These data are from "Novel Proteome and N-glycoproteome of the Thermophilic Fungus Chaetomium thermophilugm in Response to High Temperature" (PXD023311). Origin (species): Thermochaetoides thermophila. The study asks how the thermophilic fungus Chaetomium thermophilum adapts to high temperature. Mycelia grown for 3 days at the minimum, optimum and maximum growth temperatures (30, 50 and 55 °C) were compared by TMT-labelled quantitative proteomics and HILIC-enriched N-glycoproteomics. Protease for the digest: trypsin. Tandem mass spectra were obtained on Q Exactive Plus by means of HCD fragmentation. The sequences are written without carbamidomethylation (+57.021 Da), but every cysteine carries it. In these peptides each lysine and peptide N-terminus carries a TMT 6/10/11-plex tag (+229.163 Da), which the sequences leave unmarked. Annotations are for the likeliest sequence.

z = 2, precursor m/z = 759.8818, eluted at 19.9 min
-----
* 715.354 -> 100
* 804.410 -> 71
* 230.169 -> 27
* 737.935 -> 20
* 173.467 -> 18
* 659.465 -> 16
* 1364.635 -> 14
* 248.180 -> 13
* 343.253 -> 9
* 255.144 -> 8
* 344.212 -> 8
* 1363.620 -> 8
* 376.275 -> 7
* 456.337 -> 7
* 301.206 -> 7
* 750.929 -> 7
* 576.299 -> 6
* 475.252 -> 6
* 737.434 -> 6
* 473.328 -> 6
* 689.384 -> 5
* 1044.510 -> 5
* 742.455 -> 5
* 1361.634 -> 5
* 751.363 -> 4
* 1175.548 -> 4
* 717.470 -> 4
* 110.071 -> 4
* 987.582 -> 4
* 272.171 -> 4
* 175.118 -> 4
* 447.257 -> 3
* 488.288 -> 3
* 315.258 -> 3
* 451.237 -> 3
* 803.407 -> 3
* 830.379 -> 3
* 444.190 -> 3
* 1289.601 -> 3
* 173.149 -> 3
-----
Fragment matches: y6 715.354 | b5 804.410 | tag ion 230.169 | y2-NH3 255.144 | b1 344.212 | b3 576.299 | b2 475.252 | b4 689.384 | y9 1044.510 | precursor-NH3^2+ 751.363 | y10 1175.548 | y2 272.171 | y1 175.118 | a2 447.257 | y7 830.379 | int(PMSQ) 444.190
Best candidate: NMTLDPMSQPR (secure)
Mass error: -2.8 ppm
Matched intensity: 60%
Bonds covered: 7 of 10
Source protein: Uncharacterized protein (CTHT_0059280, G0SD82)
Species: Chaetomium thermophilum
Order taken from the database: P6-Q9